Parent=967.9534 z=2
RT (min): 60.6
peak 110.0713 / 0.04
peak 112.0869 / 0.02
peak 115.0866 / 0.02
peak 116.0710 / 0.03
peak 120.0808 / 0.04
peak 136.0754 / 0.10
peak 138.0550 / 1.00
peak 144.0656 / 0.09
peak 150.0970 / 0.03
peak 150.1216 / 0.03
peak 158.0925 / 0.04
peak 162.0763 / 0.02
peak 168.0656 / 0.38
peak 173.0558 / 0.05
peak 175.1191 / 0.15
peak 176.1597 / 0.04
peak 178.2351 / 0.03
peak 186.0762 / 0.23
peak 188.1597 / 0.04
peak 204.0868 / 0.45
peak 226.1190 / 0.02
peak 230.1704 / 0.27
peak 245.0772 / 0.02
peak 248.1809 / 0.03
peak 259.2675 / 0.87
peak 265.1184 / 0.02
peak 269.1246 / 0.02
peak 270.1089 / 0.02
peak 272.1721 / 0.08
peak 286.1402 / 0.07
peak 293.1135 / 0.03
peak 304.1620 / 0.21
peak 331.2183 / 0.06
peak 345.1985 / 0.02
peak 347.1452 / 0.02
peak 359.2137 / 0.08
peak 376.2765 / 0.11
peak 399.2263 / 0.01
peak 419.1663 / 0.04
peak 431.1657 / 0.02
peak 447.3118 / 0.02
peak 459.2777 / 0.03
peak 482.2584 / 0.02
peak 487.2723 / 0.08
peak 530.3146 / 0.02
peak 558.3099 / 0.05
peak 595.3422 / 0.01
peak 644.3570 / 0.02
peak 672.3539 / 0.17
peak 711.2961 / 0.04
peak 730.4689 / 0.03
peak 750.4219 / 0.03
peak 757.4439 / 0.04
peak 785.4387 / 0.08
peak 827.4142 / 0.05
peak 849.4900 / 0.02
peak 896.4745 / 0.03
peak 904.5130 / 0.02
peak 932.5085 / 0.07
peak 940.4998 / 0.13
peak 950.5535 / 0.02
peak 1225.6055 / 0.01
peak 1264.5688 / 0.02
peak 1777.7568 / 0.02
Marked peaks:
112.0869	imm(R-NH3)
120.0808	imm(F)
136.0754	imm(Y)
158.0925	y1-NH3+
175.1191	y1+
230.1704	cleaved tag
304.1620	y2+
331.2183	a1+
359.2137	b1+
459.2777	a2+
487.2723	b2+
530.3146	a3+
558.3099	b3+
644.3570	a4+
672.3539	b4+
711.2961	y5+
757.4439	a5+
785.4387	b5+
904.5130	a6+
932.5085	b6+
Shortlist:
1. [TMT6plex]-EQANLFYEYEDER	99%
Mods: a TMT 6/10/11-plex tag on the N-terminus | Monoisotopic mass: 1933.8897 Da | Share of listed intensity explained: 27% | Backbone bonds with an ion: 9 of 12 | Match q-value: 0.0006 | Residues the ladder does not order: Y7-E8, Y9-D11

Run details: The specimen is from Bacillus subtilis PY79. The sample: strain: PY79; material: mature spores; extract: high pH reversed-phase peptide fraction; fraction: 1. The protease used was trypsin. Data were collected on Orbitrap Fusion.